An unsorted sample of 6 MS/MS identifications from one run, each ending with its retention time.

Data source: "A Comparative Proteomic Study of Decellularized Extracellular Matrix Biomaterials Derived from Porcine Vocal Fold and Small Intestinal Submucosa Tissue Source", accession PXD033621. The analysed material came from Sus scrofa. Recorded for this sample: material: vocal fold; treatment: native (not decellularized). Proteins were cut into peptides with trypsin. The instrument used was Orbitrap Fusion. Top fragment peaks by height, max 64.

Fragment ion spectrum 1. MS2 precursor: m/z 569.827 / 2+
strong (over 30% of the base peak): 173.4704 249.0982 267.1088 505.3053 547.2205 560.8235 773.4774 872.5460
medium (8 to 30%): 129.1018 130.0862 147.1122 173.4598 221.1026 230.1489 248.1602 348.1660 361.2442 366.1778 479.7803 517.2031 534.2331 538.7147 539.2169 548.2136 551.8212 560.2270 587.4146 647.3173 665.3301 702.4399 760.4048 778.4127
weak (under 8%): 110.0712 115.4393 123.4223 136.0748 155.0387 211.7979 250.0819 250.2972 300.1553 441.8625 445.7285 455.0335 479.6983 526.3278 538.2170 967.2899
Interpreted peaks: 147.1122 is y1 | 248.1602 is y2 | 361.2442 is y3 | 587.4146 is y5 | 702.4399 is y6 | 773.4774 is y7 | 872.5460 is y8 | 505.3053 is y9²⁺ | 267.1088 is b2 | 366.1778 is b3 | 665.3301 is b6 | 778.4127 is b7 | 129.1018 is y1-H2O | 130.0862 is y1-NH3 | 230.1489 is y2-H2O | 249.0982 is b2-H2O | 348.1660 is b3-H2O | 534.2331 is b5-H2O | 647.3173 is b6-H2O | 760.4048 is b7-H2O | 560.8235 is parent-H2O²⁺ | 300.1553 is internal-ADL | 110.0712 is imm H
Best hit: EHVADLLLTK (confident, 99%)
Eluted at 52.2 min

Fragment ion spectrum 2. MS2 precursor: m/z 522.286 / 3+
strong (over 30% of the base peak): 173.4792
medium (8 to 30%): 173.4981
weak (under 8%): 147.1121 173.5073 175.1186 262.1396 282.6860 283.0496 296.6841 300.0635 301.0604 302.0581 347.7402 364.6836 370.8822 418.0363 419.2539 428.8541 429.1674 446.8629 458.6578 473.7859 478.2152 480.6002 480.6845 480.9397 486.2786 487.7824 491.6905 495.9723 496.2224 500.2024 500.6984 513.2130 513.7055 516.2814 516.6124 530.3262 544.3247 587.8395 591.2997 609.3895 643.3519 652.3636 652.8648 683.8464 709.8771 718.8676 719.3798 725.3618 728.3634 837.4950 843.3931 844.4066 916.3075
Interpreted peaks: 147.1121 is y1 | 262.1396 is y2 | 478.2152 is y4 | 591.2997 is y5 | 728.3634 is y6 | 364.6836 is y6²⁺ | 843.3931 is y7 | 609.3895 is b5 | 837.4950 is b7 | 419.2539 is b7²⁺ | 487.7824 is b8²⁺ | 544.3247 is b9²⁺ | 587.8395 is b10²⁺ | 652.3636 is b11²⁺ | 709.8771 is b12²⁺ | 296.6841 is b5-NH3²⁺ | 643.3519 is b11-H2O²⁺ | 516.2814 is parent-H2O³⁺ | 516.6124 is parent-NH3³⁺ | 652.8648 is b11²⁺ 13C
Best hit: RKPLNIDHLSEDK (confident, 99%)
Eluted at 20.7 min

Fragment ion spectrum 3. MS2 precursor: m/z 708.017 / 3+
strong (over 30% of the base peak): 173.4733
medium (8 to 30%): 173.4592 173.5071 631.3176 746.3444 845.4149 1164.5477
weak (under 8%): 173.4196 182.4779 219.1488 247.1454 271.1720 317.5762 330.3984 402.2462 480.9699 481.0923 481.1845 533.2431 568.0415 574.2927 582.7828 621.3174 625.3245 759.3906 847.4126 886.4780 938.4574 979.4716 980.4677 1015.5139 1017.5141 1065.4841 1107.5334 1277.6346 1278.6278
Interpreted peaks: 402.2462 is y3 | 574.2927 is y5 | 631.3176 is y6 | 746.3444 is y7 | 845.4149 is y8 | 1015.5139 is y10 | 938.4574 is y17²⁺ | 247.1454 is b2 | 759.3906 is b6 | 979.4716 is b8 | 1107.5334 is b9 | 1164.5477 is b10 | 582.7828 is b10²⁺ | 1277.6346 is b11 | 219.1488 is a2 | 980.4677 is b8 13C | 1278.6278 is b11 13C
Best hit: VFFVHEGYQGLVDGGDNIR (confident, 99%)
Eluted at 80.1 min

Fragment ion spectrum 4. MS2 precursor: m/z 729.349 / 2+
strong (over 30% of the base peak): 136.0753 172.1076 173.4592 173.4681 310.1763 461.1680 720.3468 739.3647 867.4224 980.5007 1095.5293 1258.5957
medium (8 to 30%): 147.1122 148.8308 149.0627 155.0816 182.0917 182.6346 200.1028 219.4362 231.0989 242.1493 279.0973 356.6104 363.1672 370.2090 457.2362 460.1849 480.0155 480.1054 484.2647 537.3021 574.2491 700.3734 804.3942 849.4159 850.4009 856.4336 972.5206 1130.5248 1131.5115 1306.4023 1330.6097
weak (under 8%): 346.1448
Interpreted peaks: 147.1122 is y1 | 310.1763 is y2 | 537.3021 is y4 | 739.3647 is y6 | 867.4224 is y7 | 980.5007 is y8 | 1095.5293 is y9 | 1258.5957 is y10 | 200.1028 is b2 | 363.1672 is b3 | 849.4159 is y7-H2O | 850.4009 is y7-NH3 | 182.0917 is b2-H2O | 346.1448 is b3-NH3 | 460.1849 is b4-H2O | 461.1680 is b4-NH3 | 574.2491 is b5-NH3 | 1130.5248 is b10-H2O | 172.1076 is a2 | 720.3468 is parent-H2O²⁺ | 242.1493 is internal-LQ | 279.0973 is internal-YD | 136.0753 is imm Y
Best hit: QAYDLQSDNIYK (confident, 99%)
Eluted at 49.8 min

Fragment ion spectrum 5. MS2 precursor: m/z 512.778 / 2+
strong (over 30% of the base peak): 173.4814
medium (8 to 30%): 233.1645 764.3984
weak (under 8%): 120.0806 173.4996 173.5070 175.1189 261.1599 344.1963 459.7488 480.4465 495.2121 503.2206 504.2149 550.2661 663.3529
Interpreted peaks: 175.1189 is y1 | 550.2661 is y4 | 663.3529 is y5 | 764.3984 is y6 | 261.1599 is b2 | 344.1963 is b3-H2O | 233.1645 is a2 | 120.0806 is imm F
Best hit: FITILC(cm)TR (confident, 99%)
Eluted at 79.3 min

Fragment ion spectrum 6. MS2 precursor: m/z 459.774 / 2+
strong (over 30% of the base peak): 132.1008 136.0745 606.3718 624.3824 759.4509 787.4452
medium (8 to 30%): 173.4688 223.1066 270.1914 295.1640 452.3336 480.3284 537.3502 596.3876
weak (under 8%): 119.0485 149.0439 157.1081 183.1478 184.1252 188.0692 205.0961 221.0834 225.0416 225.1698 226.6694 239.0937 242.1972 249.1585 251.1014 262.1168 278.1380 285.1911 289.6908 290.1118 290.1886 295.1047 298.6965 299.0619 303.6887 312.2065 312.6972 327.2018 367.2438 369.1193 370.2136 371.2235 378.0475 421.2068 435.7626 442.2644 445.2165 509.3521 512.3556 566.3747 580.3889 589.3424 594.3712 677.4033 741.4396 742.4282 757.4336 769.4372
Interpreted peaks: 132.1008 is y1 | 295.1640 is y2 | 270.1914 is b2 | 367.2438 is b3 | 480.3284 is b4 | 537.3502 is b5 | 624.3824 is b6 | 312.6972 is b6²⁺ | 787.4452 is b7 | 421.2068 is y4-H2O | 606.3718 is b6-H2O | 303.6887 is b6-H2O²⁺ | 769.4372 is b7-H2O | 242.1972 is a2 | 452.3336 is a4 | 509.3521 is a5 | 596.3876 is a6 | 759.4509 is a7 | 223.1066 is internal-SY-CO | 251.1014 is internal-SY | 136.0745 is imm Y
Best hit: RLPIGSYI (confident, 99%)
Eluted at 71.0 min